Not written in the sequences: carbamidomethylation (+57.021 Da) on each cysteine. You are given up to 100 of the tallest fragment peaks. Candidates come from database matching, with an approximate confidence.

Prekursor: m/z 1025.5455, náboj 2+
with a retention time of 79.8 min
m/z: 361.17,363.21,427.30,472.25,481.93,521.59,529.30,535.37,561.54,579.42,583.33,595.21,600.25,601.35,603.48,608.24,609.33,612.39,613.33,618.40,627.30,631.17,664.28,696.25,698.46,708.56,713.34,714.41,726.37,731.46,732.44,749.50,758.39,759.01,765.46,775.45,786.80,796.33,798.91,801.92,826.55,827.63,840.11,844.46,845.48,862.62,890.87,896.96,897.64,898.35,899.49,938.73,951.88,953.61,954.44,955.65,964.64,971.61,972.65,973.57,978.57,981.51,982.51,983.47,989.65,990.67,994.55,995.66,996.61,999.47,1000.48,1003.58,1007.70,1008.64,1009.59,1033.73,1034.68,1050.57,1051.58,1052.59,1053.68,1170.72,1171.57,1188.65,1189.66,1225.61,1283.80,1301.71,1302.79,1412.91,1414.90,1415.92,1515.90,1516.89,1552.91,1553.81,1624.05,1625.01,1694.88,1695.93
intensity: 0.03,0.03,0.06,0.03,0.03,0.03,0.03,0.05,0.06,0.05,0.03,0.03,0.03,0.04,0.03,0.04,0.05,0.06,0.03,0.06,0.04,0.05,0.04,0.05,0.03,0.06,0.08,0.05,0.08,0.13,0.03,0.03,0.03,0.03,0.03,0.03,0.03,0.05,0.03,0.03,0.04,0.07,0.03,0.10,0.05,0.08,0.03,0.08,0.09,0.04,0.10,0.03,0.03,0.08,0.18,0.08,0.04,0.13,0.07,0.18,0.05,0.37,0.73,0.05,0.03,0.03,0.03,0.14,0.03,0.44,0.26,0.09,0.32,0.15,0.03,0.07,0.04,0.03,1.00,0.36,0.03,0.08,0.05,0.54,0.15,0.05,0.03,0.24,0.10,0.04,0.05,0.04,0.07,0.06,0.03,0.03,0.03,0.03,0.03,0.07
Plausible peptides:
1. SGLNYTILHPGALTNAAGSGK(+8.01), 99%
Mods: a heavy SILAC label on K21 | Chemical formula: C83[13C]6H144N24[15N]2O29 | Calculated monoisotopic mass: 2049.0735 Da | Mass error: +1.5 ppm | Cleavages seen: 14 of 20 | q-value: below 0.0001 | Organism: Staphylococcus aureus | Measured neutral mass: 2049.076 Da | Residues whose order the peaks leave open: S1-L3, N4-Y5, G18-K21
Fragment annotation: y5 427.30; b5 535.37; a6 608.24; y7 612.39; y7 isotope 613.33; b6-H2O 618.40; y8 713.34; y8 isotope 714.41; b7-H2O 731.46; y9 826.55; b8-H2O 844.46; b8 862.62; y18++ 896.96; y10 897.64; y11 954.44; a9 971.61; b9-H2O 981.51; b9-NH3 or y20++ 982.51; b9 999.47; b9 isotope 1000.48; y12 1051.58; y12 isotope 1052.59; y13-H2O 1170.72; y13 1188.65; y13 isotope 1189.66; y14-H2O 1283.80; y14 1301.71; y14 isotope 1302.79; y15 1414.90; y15 isotope 1415.92; y16 1515.90; y16 isotope 1516.89; b15 1552.91; b15 isotope 1553.81; b16 1624.05; b16 isotope 1625.01; b17 1694.88

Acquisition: The sample was obtained from Staphylococcus aureus subsp. aureus str. Newman. For digestion, trypsin was used. Fragmentation mode: CID. MS2 resolution: low (0.5 m/z tolerance).